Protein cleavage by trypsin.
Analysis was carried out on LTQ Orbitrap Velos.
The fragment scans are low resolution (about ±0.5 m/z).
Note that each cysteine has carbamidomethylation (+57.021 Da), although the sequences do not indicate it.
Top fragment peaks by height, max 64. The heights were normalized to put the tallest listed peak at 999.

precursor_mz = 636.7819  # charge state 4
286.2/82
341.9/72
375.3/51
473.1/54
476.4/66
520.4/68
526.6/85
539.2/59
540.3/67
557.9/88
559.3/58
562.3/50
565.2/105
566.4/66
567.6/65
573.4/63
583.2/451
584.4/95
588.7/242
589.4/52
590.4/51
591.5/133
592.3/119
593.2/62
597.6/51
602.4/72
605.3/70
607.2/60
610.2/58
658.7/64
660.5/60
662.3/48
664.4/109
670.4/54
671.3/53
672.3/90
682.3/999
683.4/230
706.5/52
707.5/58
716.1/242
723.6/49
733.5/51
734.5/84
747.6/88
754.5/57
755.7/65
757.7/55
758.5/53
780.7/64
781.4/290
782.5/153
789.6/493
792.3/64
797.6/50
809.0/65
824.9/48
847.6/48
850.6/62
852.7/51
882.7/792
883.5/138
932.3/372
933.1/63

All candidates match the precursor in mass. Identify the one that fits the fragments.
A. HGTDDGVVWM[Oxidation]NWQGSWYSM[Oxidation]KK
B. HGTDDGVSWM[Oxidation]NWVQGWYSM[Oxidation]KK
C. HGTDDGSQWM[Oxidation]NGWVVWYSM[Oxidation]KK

Best fit: A

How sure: almost certain, 99%
Peak identities: 672.3 = y5+; 716.1 = y11++; 789.6 = y12++; 526.6 = y12+++; 882.7 = y13++; 588.7 = y13+++; 932.3 = y14++; 583.2 = b6+; 682.3 = b7+; 781.4 = b8+; 557.9 = b10++; 565.2 = b6-H2O+; 683.4 = b7+ 13C; 782.5 = b8+ 13C